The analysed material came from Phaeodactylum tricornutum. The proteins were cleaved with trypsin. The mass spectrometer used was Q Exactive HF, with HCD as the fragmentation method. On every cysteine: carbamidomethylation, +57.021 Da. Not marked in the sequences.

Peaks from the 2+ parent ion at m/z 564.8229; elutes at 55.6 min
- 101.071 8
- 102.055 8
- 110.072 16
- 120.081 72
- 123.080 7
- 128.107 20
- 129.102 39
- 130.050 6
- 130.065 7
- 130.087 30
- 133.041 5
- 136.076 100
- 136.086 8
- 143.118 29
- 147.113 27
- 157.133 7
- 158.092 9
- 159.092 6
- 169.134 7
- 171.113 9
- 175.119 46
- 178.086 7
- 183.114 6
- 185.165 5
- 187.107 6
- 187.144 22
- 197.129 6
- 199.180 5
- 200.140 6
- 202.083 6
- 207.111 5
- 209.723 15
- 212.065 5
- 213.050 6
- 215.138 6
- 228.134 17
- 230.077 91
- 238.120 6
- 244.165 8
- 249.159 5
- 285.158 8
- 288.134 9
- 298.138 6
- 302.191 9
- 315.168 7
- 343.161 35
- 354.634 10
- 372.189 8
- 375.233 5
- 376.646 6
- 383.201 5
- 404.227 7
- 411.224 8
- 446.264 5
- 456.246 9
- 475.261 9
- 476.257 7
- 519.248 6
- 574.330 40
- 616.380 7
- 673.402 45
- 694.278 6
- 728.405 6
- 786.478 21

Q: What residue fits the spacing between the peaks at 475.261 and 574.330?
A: The observed gap, 99.069, agrees with the residue mass of valine (V), 99.068.

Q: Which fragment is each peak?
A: {"y1 +R": 175.12, "y4 +TAG": 404.23, "y5 +A": 475.26, "y6 +V": 574.33, "y7 +V": 673.40, "y8 +L": 786.48, "b2 +DN": 230.08, "b3 +L": 343.16, "b4 +L": 456.25, "y1-NH3": 158.09, "b2-H2O": 212.07, "b2-NH3": 213.05, "a2": 202.08, "a3": 315.17}

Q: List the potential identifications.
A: DNLLVVATAGR (confidence 99%)

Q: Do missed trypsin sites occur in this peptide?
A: None.

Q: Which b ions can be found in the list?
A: b2, b3 and b4.

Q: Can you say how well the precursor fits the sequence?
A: Error +1.2 ppm vs. calculated m/z 564.8222.